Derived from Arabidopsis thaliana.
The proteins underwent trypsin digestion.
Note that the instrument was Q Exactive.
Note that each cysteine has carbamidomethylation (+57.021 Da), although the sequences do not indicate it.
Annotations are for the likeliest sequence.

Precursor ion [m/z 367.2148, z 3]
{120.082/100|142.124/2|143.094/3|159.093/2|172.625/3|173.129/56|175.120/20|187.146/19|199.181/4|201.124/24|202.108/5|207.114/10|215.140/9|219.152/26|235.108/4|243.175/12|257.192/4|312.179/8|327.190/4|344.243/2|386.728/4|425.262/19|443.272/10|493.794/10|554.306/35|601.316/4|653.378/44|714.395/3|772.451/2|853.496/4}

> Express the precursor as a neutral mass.
By the relation M = (m/z − 1.00728) × 3, M is 1098.623 Da.

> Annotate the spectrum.
y(1) +R = 175.120, y(2) +H = 312.179, y(3) +L = 425.262, y(4) +E = 554.306, y(5) +V = 653.378, y(5)^2 = 327.190, y(7) +SL = 853.496, a(2) = 219.152, int. SL-28 = 173.129, int. SL = 201.124, immonium F = 120.082

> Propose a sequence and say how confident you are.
{"FVSLVELHR": "99%"}

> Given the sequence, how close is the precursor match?
Against the calculated m/z of 367.2135, the error is +3.6 ppm.